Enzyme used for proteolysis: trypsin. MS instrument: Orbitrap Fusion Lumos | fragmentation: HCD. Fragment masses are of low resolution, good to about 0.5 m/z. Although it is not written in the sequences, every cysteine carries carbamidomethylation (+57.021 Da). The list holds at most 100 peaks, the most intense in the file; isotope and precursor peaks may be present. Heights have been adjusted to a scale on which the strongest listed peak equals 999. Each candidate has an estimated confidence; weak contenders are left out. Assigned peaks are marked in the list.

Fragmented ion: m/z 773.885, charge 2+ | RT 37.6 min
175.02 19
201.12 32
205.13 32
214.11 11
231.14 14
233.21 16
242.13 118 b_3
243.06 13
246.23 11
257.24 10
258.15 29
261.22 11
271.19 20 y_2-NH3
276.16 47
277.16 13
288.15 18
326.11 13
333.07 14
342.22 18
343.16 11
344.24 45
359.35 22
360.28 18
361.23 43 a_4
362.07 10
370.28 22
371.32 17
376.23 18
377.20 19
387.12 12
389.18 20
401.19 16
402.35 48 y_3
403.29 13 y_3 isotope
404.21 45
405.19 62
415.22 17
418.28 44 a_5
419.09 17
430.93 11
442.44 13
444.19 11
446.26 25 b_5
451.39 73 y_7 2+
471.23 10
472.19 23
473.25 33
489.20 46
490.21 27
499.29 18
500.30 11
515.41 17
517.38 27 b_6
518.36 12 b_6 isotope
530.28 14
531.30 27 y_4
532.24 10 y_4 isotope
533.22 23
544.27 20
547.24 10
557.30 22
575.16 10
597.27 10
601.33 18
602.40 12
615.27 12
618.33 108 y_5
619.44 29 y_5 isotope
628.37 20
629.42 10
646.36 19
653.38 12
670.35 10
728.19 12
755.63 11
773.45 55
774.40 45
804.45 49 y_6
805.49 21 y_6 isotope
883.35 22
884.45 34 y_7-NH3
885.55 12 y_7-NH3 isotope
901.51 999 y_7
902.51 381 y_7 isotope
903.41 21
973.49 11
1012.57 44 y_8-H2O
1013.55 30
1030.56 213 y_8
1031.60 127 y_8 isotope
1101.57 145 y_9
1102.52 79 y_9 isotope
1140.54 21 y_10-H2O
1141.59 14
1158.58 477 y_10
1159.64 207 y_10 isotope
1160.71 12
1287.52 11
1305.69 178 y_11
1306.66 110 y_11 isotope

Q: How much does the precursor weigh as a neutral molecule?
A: Applying (m/z − 1.00728) × 2 yields 1545.755 Da.

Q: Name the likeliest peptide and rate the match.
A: AGIFGAEPWSENIR
Est. probability: 0.99
Not ruled out: nothing close

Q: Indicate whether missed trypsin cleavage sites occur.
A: Zero.

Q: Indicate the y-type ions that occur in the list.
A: y3, y4, y5, y6, y7, y8, y9, y10 and y11.